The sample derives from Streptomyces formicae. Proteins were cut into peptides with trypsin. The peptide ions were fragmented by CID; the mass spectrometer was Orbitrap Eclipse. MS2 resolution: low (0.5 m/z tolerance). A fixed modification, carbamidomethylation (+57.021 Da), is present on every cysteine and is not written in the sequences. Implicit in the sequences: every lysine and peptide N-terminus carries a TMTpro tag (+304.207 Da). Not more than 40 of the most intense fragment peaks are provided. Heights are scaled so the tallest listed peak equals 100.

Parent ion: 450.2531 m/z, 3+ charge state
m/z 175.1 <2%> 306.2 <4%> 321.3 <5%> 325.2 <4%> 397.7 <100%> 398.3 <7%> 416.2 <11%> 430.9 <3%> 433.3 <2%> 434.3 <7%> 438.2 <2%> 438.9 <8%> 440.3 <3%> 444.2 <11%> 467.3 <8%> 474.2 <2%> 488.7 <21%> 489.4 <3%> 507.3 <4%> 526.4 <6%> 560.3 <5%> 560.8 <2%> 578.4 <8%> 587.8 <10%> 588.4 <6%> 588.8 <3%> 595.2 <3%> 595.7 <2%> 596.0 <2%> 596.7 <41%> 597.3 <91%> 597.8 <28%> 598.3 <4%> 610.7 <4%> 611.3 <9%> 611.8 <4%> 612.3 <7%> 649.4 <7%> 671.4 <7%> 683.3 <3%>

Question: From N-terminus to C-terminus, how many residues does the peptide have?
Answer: 11 residues.

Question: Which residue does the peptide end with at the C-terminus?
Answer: Arginine, written R.

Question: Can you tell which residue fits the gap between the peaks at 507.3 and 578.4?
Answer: gap=71.1; residue=alanine (A); residue mass=71.0

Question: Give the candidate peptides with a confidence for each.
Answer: AMAAAGRPGSR
Confidence in the match: 99%

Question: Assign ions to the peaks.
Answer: y(1) 175.1 | y(4)-18 398.3 | y(4) 416.2 | parent-18^3 444.2 | b(7)^2 467.3 | b(2)-18 489.4 | b(2) 507.3 | b(3)-18 560.3 | b(3) 578.4 | b(10)^2 587.8 | y(6)-18 611.3 | b(4) 649.4

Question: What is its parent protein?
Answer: O-methyltransferase (KY5_6672c, A0A291QIR9), residues 265 to 275.